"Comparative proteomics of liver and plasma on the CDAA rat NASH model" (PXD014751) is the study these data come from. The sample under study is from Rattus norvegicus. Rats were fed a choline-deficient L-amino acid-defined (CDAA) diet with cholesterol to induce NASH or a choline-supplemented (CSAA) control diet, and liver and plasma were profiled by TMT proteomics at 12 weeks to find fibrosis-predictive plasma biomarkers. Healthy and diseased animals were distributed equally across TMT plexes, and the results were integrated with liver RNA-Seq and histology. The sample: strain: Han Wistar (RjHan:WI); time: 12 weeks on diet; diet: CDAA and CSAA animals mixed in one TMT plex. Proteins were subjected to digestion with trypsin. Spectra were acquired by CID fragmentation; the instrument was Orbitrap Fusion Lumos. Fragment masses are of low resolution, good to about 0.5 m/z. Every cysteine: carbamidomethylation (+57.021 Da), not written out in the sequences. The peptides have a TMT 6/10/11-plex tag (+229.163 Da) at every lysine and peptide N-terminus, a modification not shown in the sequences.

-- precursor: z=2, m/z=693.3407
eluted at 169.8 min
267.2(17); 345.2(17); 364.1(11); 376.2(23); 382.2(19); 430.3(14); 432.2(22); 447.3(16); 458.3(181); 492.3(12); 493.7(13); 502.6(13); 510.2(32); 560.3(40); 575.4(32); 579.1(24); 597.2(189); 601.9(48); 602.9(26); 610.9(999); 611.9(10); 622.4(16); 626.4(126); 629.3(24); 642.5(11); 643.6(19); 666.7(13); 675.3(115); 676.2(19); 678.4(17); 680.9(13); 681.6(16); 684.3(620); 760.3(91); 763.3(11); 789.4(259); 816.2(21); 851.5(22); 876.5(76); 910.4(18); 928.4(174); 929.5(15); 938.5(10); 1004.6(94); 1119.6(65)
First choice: DIPAYSQDTF
Certainty: 99%
Next best: nothing close
PTMs: only the fixed ones
Molecular formula: C60[13C]4H93N12[15N]O21
Theoretical neutral mass: 1384.6714 Da
Mass error: -3.2 ppm
Intensity explained: 55%
Bond coverage: 6 of 9
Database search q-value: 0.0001
Observed mass: 1384.667 Da
Peptide ends: one end was not made by the enzyme
Fragment annotation:
- 267.2: y2
- 382.2: y3
- 510.2: y4
- 597.2: y5
- 760.3: y6
- 928.4: y8
- 458.3: b2
- 626.4: b4
- 789.4: b5
- 876.5: b6
- 1004.6: b7
- 1119.6: b8
- 579.1: y5-H2O
- 684.3: precursor-H2O²⁺
- 929.5: y8 M+1